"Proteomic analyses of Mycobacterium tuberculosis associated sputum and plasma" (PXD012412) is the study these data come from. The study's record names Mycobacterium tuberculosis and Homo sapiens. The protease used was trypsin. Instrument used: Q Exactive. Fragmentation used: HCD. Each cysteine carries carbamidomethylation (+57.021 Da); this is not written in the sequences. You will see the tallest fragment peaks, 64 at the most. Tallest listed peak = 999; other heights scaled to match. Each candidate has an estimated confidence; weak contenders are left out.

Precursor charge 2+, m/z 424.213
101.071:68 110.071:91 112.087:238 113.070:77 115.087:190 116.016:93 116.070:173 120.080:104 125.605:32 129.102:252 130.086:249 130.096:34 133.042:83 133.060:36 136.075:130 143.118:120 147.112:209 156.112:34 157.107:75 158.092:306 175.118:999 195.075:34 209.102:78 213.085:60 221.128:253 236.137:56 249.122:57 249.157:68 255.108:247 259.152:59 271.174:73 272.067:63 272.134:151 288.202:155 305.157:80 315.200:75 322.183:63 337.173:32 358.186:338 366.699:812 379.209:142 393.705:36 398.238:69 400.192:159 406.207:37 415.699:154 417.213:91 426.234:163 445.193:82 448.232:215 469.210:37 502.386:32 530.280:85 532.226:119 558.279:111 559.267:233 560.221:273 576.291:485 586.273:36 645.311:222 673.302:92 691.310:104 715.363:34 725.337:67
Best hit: RACGDLR
Probability: 0.80
Alternative assignments: RCGAVER 0.05
The fragments do not clearly separate these candidates.
Annotated peaks, taking the likeliest candidate:
175.118: y1
288.202: y2
691.310: y6
445.193: b4
560.221: b5
673.302: b6
157.107: y1-H2O
158.092: y1-NH3
271.174: y2-NH3
532.226: a5
645.311: a6
415.699: parent-NH3(2+)
112.087: imm. R-NH3
133.042: imm. C(cam)